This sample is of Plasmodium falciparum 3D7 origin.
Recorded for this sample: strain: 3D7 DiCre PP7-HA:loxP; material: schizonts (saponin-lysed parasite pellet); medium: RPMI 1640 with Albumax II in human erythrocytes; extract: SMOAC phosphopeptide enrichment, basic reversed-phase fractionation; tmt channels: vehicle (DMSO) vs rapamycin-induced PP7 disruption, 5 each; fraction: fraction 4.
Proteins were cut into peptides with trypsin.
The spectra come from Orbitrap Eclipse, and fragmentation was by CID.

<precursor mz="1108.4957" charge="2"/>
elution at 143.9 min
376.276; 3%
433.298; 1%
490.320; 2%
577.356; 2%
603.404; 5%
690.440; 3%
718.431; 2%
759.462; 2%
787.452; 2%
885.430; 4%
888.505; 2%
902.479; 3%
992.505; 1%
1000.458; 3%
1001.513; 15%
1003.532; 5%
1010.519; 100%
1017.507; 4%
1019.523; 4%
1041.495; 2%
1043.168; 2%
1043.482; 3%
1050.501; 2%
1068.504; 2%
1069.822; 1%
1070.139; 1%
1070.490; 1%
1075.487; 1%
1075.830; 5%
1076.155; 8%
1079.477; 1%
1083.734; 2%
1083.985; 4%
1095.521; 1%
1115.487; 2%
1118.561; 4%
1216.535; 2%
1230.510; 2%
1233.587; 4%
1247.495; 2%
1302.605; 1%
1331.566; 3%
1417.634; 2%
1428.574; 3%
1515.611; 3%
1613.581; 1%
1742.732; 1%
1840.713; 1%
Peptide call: (+229.16)-LSFLS(+79.97)EDDDS(+79.97)DINK(+229.16)
P(correct): 0.99
Precursor mass error: +1.3 ppm; Bond coverage: 10 of 13; Protein's organism: Plasmodium falciparum; Measured neutral mass: 2214.977 Da
Annotation:
| m/z | ion |
|---|---|
| 376.276 | y1 |
| 490.320 | y2 |
| 577.356 | b3 |
| 603.404 | y3 |
| 690.440 | b4 |
| 718.431 | y4 |
| 759.462 | b5-H3PO4 |
| 787.452 | y5-H3PO4 |
| 885.430 | y5 |
| 888.505 | b6-H3PO4 |
| 902.479 | y6-H3PO4 |
| 1000.458 | y6 |
| 1003.532 | b7-H3PO4 |
| 1017.507 | y7-H3PO4 |
| 1115.487 | y7 |
| 1118.561 | b8-H3PO4 |
| 1216.535 | b8 |
| 1230.510 | y8 |
| 1233.587 | b9-H3PO4 |
| 1331.566 | b9 |
| 1428.574 | y10-H3PO4 |
| 1515.611 | b11-H3PO4 |
| 1613.581 | b11 |
| 1742.732 | b13-H3PO4 |
| 1840.713 | b13 |